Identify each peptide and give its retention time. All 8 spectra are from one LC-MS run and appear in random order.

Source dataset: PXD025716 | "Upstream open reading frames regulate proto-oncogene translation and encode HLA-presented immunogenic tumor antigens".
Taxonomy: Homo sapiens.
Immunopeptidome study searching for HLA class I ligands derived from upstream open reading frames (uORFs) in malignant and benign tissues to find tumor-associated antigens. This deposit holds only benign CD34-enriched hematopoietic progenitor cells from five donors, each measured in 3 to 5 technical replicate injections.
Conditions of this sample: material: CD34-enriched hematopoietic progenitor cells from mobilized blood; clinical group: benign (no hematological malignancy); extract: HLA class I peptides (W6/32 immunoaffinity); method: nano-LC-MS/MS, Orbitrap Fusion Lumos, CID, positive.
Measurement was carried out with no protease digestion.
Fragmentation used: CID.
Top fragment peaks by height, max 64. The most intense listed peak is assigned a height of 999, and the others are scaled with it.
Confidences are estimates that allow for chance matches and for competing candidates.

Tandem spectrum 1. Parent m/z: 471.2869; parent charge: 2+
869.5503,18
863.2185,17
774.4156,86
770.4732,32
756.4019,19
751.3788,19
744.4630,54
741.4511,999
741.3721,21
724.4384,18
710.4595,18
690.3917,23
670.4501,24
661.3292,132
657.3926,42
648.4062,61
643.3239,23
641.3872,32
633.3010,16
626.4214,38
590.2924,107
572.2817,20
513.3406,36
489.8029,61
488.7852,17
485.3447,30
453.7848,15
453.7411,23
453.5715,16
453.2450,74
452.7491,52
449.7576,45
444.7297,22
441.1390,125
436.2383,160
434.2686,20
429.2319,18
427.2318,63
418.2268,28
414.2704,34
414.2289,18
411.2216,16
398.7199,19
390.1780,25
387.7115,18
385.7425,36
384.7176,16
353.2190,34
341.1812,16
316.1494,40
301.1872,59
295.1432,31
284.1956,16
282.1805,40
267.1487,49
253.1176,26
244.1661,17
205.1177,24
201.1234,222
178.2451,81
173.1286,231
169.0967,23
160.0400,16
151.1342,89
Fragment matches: 244.1661 = y2 | 301.1872 = y3 | 414.2704 = y4 | 513.3406 = y5 | 626.4214 = y6 | 741.4511 = y7 | 201.1234 = b2 | 316.1494 = b3 | 429.2319 = b4 | 641.3872 = b6 | 411.2216 = b4-H2O | 173.1286 = a2
First choice: TVDLVIGPK (very high)
RT (min): 42.5

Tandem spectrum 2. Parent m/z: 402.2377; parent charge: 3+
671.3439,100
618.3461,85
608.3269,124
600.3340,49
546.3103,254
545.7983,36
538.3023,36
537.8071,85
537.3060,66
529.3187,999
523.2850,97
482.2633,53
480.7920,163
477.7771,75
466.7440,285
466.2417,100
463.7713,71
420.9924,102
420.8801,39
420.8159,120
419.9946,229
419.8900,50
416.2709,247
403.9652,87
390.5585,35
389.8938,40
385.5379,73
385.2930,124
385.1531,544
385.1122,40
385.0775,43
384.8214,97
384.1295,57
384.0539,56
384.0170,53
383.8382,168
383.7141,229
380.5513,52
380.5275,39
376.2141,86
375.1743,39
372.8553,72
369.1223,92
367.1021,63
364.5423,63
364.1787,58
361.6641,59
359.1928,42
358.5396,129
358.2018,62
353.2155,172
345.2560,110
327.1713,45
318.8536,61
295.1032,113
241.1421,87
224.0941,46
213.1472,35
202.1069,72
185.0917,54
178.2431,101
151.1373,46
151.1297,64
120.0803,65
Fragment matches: 416.2709 = y6++ | 480.7920 = y7++ | 529.3187 = y8++ | 353.2155 = y8+++ | 537.3060 = b8++ | 120.0803 = immonium F | 537.8071 = b8++ isotope
First choice: FPEKRRMKL (very high)
RT (min): 16.8

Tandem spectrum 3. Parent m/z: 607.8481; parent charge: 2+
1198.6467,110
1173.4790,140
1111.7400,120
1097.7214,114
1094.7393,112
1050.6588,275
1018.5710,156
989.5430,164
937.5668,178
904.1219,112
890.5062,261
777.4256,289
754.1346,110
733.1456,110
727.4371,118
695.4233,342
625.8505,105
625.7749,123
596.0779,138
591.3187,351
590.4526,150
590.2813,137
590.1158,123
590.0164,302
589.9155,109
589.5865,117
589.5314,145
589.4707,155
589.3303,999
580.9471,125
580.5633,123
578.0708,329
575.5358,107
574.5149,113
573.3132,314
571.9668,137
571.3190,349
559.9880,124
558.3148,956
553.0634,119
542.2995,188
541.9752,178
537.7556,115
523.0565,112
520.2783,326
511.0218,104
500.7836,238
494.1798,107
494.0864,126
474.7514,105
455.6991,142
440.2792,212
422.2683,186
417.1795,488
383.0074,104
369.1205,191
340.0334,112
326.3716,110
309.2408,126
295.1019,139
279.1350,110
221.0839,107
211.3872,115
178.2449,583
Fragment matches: 520.2783 = y5 | 777.4256 = y7 | 890.5062 = y8 | 1018.5710 = y9 | 558.3148 = y10++ | 695.4233 = b6 | 542.2995 = b10++ | 500.7836 = y9-H2O++
First choice: VPQLTRPGSFL (very high)
RT (min): 56.0

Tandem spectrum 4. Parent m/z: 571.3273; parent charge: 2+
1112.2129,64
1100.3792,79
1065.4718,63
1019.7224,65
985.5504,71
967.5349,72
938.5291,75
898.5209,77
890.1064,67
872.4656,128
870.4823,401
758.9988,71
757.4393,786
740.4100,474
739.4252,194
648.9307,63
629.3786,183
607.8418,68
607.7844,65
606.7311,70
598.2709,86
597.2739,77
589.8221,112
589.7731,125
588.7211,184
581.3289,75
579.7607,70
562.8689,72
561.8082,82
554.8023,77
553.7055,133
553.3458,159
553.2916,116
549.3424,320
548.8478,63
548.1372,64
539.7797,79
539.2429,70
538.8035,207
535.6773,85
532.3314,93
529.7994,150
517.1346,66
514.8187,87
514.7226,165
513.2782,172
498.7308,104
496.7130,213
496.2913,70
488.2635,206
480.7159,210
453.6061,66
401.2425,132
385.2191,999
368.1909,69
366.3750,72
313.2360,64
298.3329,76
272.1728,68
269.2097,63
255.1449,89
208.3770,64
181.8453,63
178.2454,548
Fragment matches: 272.1728 = y2 | 532.3314 = y4 | 629.3786 = y5 | 757.4393 = y6 | 872.4656 = y7 | 985.5504 = y8 | 385.2191 = b3 | 513.2782 = b4 | 870.4823 = b7 | 967.5349 = b8 | 255.1449 = y2-NH3 | 740.4100 = y6-NH3 | 368.1909 = b3-NH3
First choice: RLDQPFIPR (very high)
RT (min): 36.6

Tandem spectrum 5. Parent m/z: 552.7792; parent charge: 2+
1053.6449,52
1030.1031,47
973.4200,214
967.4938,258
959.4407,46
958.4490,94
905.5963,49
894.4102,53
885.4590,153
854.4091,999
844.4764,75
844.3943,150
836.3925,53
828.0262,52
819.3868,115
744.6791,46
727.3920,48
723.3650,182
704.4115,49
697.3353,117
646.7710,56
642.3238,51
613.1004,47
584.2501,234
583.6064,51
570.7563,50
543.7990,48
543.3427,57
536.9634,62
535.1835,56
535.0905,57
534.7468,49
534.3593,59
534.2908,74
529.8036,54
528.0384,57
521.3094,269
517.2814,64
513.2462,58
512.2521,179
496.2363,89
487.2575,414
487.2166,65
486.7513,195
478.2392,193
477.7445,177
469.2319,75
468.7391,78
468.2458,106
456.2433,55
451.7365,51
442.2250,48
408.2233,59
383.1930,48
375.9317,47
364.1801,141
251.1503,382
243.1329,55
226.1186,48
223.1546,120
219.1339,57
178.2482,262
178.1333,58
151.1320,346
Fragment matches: 408.2233 = y3 | 521.3094 = y4 | 723.3650 = y6 | 854.4091 = y7 | 967.4938 = y8 | 251.1503 = b2 | 584.2501 = b5 | 697.3353 = b6 | 844.3943 = b7 | 958.4490 = b8 | 836.3925 = y7-H2O | 364.1801 = b3-H2O | 223.1546 = a2
First choice: HLMSDLFNK (very high)
RT (min): 40.3

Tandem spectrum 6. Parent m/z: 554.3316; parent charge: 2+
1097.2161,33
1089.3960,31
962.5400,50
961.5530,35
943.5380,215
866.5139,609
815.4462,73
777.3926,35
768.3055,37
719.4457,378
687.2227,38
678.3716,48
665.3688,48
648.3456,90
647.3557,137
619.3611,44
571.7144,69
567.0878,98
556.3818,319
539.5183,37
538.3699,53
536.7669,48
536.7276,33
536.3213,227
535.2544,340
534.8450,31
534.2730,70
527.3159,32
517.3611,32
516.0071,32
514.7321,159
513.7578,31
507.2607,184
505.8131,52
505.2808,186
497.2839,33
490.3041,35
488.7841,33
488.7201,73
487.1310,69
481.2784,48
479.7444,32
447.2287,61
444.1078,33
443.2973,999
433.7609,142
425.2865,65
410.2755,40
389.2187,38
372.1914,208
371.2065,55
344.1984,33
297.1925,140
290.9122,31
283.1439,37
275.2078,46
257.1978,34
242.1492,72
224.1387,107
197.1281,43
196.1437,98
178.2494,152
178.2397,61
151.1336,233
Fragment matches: 275.2078 = y2 | 443.2973 = y4 | 556.3818 = y5 | 719.4457 = y6 | 866.5139 = y7 | 433.7609 = y7++ | 490.3041 = y8++ | 242.1492 = b2 | 389.2187 = b3 | 665.3688 = b5 | 961.5530 = b8 | 481.2784 = b8++ | 257.1978 = y2-H2O | 425.2865 = y4-H2O | 224.1387 = b2-H2O | 371.2065 = b3-H2O | 372.1914 = b3-NH3 | 534.2730 = b4-H2O | 535.2544 = b4-NH3 | 647.3557 = b5-H2O | 648.3456 = b5-NH3 | 815.4462 = b7-H2O | 943.5380 = b8-H2O | 297.1925 = int. PAK | 410.2755 = int. LPAK
First choice: QLFYLPAKK (very high)
RT (min): 38.6

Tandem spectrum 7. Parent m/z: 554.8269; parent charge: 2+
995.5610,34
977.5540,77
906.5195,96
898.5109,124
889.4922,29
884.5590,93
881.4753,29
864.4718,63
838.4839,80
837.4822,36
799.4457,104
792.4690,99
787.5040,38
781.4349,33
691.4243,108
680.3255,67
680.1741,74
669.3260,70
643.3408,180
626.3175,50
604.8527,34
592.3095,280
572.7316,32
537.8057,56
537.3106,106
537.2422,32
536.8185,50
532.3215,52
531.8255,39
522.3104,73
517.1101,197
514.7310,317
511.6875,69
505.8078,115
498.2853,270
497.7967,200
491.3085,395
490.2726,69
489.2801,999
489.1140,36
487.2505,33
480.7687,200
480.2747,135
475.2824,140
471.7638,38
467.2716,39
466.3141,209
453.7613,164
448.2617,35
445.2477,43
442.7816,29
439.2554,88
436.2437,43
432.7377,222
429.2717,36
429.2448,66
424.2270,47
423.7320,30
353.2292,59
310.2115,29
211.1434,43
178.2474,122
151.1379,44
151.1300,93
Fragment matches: 643.3408 = y6 | 799.4457 = y7 | 898.5109 = y8 | 995.5610 = y9 | 498.2853 = y9++ | 211.1434 = b2 | 310.2115 = b3 | 466.3141 = b4 | 691.4243 = b6 | 792.4690 = b7 | 906.5195 = b8 | 453.7613 = b8++ | 977.5540 = b9 | 489.2801 = b9++ | 626.3175 = y6-NH3 | 781.4349 = y7-H2O | 889.4922 = b8-NH3 | 445.2477 = b8-NH3++ | 480.2747 = b9-H2O++ | 480.7687 = b9-NH3++ | 353.2292 = int. PVR
First choice: LPVRPQTNAL (very high)
RT (min): 36.9

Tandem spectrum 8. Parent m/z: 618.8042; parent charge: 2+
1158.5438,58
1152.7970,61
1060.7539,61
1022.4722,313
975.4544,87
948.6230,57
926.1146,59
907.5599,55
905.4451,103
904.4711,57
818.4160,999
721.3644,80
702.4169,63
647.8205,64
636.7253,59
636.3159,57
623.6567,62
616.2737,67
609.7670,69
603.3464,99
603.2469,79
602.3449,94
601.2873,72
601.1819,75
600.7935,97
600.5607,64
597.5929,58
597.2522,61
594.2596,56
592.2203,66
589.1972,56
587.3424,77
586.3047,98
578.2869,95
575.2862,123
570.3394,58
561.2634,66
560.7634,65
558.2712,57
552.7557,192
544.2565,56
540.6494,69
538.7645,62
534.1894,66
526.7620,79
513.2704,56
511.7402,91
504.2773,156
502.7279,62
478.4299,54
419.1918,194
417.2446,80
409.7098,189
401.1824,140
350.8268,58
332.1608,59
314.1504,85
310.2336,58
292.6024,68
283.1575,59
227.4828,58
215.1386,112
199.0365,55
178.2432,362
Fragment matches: 215.1386 = y2 | 721.3644 = y7 | 818.4160 = y8 | 409.7098 = y8++ | 905.4451 = y9 | 526.7620 = y10++ | 575.2862 = y11++ | 332.1608 = b3 | 419.1918 = b4 | 1022.4722 = b10 | 511.7402 = b10++ | 314.1504 = b3-H2O | 401.1824 = b4-H2O | 502.7279 = b10-H2O++
First choice: SPFSPPSGHQPV (very high)
RT (min): 37.4